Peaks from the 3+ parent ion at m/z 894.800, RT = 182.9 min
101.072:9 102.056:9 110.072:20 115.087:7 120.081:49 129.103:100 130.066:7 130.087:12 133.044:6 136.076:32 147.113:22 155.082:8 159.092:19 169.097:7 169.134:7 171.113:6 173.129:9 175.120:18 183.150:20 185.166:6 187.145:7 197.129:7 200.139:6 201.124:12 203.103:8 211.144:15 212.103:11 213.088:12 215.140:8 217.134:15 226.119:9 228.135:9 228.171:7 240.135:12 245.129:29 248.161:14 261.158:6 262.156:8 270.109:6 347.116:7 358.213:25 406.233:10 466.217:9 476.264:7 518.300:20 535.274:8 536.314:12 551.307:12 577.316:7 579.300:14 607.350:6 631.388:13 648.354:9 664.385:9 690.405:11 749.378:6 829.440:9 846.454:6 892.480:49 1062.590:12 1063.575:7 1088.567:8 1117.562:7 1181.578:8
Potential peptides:
- KVVDN[+0.9840]TTAKEFADSLGIPFLETSAK	70%
- KVVDNTTAKEFADSLGIPFLETSAK via the M+1 peak	20%
The 1 Da shift has two readings: isotope or deamidation.
Peaks accounted for (top candidate): [(102.056, "E immonium"), (120.081, "F immonium"), (129.103, "y1-H2O"), (130.087, "y1-NH3"), (147.113, "y1"), (200.139, "y2-H2O"), (201.124, "y2-NH3"), (211.144, "b2-NH3"), (228.171, "b2"), (358.213, "internal IPF"), (406.233, "y4"), (535.274, "y5"), (648.354, "y6"), (892.480, "y8"), (1062.590, "y10")]

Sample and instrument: The origin of the sample is Homo sapiens. Experimental condition: strain: ZR-75-1; material: cultured breast cancer cells; health: breast carcinoma cell line; method: label-free LC-MS/MS, Q Exactive. Digestion protease: trypsin. Precursors were fragmented using HCD.